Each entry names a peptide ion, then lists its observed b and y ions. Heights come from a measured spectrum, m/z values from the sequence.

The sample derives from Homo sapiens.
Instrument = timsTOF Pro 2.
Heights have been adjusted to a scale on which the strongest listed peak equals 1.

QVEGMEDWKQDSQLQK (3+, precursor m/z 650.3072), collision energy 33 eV
796.872:1.00 "y13++"
702.841:0.95 "y11++"
423.719:0.62 "y7++"
638.320:0.62 "y10++"
580.807:0.52 "y9++"
718.373:0.46 "y6"
388.255:0.44 "y3"
846.432:0.44 "y7"
603.346:0.44 "y5"
487.767:0.42 "y8++"
861.394:0.40 "y14++"
975.388:0.38 "b8"
974.527:0.34 "y8"
1160.606:0.33 "y9"
910.928:0.31 "y15++"
275.171:0.27 "y2"
516.314:0.26 "y4"
789.308:0.20 "b7"

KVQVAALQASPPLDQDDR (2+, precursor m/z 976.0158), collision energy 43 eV
597.372:1.00 "b6"
955.448:0.86 "y8"
838.515:0.71 "b8"
526.335:0.64 "b5"
290.146:0.60 "y2"
1113.517:0.54 "y10"
648.258:0.50 "y5"
1241.576:0.46 "y11"
710.456:0.41 "b7"
996.584:0.32 "b10"

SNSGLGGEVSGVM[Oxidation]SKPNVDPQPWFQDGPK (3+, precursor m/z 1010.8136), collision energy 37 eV
703.833:1.00 "b15++"
812.891:0.76 "y14++"
1258.100:0.69 "y23++"
416.214:0.68 "y4"
974.473:0.55 "y8"
702.305:0.50 "b8"
1199.584:0.48 "y10"
945.427:0.40 "b11"
516.241:0.31 "b6"
1165.068:0.21 "y21++"

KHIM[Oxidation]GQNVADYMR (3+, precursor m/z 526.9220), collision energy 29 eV
655.287:1.00 "y5"
527.243:0.99 "y9++"
413.205:0.97 "b7++"
462.740:0.95 "b8++"
584.250:0.64 "y4"
924.472:0.50 "b8"
868.398:0.49 "y7"
825.404:0.48 "b7"
754.355:0.45 "y6"
469.223:0.33 "y3"

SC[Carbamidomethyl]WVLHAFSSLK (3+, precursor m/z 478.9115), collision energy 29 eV
501.293:1.00 "y9++"
395.216:0.93 "y7++"
451.758:0.74 "y8++"
789.425:0.71 "y7"
594.332:0.71 "y10++"
581.329:0.59 "y5"
652.366:0.56 "y6"
902.509:0.56 "y8"
1001.578:0.53 "y9"
347.229:0.04 "y3"

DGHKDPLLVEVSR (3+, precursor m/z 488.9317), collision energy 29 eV
490.262:1.00 "y4"
589.330:0.93 "y5"
325.648:0.67 "b6++"
553.237:0.47 "b5"
702.414:0.46 "y6"
488.267:0.44 "b9++"
650.289:0.34 "b6"
382.190:0.34 "b7++"
438.732:0.32 "b8++"
763.373:0.32 "b7"
245.635:0.30 "y4++"
876.457:0.28 "b8"
361.219:0.24 "y3"
262.151:0.24 "y2"
578.340:0.23 "y10++"
310.115:0.23 "b3"
438.210:0.20 "b4"
815.499:0.14 "y7"
975.526:0.13 "b9"
1027.578:0.09 "y9"

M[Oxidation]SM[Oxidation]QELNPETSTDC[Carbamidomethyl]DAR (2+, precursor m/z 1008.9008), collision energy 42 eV
866.338:1.00 "b7"
752.295:0.79 "b6"
382.110:0.75 "b3"
925.368:0.75 "y8"
636.241:0.61 "y5"
639.211:0.59 "b5"
1193.481:0.54 "b10"
1054.411:0.50 "y9"
521.214:0.49 "y4"
737.288:0.45 "y6"
1151.463:0.42 "y10"
1265.506:0.40 "y11"
824.320:0.40 "y7"
1280.513:0.22 "b11"
1381.561:0.15 "b12"

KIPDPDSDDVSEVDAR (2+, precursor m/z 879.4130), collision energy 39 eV
454.266:1.00 "b4"
775.394:0.94 "y7"
551.319:0.82 "b5"
460.251:0.50 "y4"
1304.560:0.46 "y12"
666.346:0.41 "b6"
1516.640:0.27 "y14"

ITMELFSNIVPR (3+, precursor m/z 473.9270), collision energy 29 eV
475.222:1.00 "b4"
272.172:0.77 "y2"
371.240:0.77 "y3"
735.375:0.59 "b6"
484.324:0.56 "y4"
685.399:0.55 "y6"
832.468:0.54 "y7"
598.367:0.52 "y5"
1049.534:0.45 "b9"

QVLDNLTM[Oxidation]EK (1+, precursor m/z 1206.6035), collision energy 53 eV
784.420:1.00 "b7"
1060.498:0.77 "b9"
866.392:0.65 "y7"
637.323:0.50 "y5"
1078.545:0.47 "y9"
524.238:0.44 "y4"
751.365:0.29 "y6"